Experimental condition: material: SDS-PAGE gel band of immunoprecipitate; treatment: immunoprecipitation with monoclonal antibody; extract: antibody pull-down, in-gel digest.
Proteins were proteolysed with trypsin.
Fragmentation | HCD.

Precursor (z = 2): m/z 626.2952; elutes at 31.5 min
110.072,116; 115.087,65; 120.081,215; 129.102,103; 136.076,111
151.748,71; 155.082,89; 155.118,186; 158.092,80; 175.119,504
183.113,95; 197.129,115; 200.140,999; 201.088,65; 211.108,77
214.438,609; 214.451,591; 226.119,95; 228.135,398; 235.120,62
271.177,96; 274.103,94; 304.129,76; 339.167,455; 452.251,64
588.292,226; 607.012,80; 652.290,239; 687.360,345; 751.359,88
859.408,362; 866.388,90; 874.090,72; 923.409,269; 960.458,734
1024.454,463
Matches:
- NLTGDVC[Carbamidomethyl]AVM[Oxidation]R, probability 0.99
Modifications: carbamidomethylation on C7 and oxidation on M10
Calculated mass: 1250.5747 Da
Error: +0.9 ppm
Observed mass: 1250.576 Da
Stretches of unproven order: N1-L2, C7-M10
Fragment ions: y_1 175.119; y_5 652.290; y_6 751.359; y_7 866.388; y_8 923.409; y_9 1024.454; b_2 228.135; y_1-NH3 158.092; y_5-CH4SO 588.292; y_6-CH4SO 687.360; y_8-CH4SO 859.408; y_9-CH4SO 960.458; b_2-NH3 211.108; a_2 200.140; internal TGD 274.103